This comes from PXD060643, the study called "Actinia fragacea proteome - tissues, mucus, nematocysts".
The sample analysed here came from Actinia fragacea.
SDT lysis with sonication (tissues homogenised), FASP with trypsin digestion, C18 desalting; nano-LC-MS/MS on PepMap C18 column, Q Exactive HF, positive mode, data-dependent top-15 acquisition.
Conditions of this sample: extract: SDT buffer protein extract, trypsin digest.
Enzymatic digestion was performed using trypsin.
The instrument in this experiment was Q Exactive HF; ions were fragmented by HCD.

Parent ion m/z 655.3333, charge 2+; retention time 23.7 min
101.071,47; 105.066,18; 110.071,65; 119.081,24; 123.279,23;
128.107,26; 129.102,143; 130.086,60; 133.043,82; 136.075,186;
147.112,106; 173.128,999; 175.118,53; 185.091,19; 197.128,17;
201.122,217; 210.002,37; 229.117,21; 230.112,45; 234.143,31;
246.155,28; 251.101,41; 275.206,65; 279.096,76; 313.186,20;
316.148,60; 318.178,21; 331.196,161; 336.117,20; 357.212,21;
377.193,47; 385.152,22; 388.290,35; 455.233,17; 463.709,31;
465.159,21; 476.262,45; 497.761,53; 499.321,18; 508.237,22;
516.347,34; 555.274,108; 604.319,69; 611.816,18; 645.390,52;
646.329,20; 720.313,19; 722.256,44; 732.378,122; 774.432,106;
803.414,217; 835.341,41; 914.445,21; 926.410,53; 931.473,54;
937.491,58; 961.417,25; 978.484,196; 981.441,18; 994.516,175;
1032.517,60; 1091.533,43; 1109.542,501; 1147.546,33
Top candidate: SIDGYEEQLKK
Match confidence: confident
Theoretical neutral mass: 1308.6561 Da
Mass error: -3.1 ppm
Bond coverage: 10 of 10
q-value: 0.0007
From protein: cAMP-dependent protein kinase type II regulatory subunit (LOC116305393, A0A6P8IVX7)
Order not shown by the fragments: none
Assigned peaks: 101.071 is immonium Q, 129.102 is y1-H2O, 130.086 is y1-NH3, 136.075 is immonium Y, 147.112 is y1, 173.128 is a2, 201.122 is b2, 229.117 is ID internal, 275.206 is y2, 316.148 is b3, 336.117 is DGY internal, 388.290 is y3, 465.159 is DGYE internal, 497.761 is y8(2+), 499.321 is y4-NH3, 516.347 is y4, 555.274 is y9(2+), 611.816 is y10(2+), 645.390 is y5, 646.329 is parent-H2O(2+), 774.432 is y6, 937.491 is y7, 994.516 is y8, 1091.533 is y9-H2O, 1109.542 is y9